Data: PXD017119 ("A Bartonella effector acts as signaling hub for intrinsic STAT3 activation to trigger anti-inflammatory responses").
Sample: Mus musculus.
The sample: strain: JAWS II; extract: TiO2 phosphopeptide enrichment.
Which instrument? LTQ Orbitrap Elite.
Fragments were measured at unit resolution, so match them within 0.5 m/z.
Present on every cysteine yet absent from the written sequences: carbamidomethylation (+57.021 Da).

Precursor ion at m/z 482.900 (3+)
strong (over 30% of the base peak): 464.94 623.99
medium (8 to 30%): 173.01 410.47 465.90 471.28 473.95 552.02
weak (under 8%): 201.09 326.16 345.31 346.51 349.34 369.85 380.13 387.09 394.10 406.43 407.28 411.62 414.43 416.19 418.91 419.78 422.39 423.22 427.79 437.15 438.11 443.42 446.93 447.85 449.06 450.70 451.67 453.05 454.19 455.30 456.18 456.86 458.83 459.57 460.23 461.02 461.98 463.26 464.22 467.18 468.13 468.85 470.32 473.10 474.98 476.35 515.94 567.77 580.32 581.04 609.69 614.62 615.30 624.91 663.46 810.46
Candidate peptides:
* EASGYKLAIS[Phospho]EAK (moderate, 70%)
* EASGY[Phospho]KLAISEAK (very low, 30%)
Same sequence; the site is what is uncertain.
Annotated peaks for the first candidate: a2+ = 173.01, b8++ or y11-H2O+++ = 410.47, y4-H3PO4+ = 416.19, b9++ = 467.18, y8++ = 470.32, y9++ = 552.02, y10++ = 580.32, y11++ = 623.99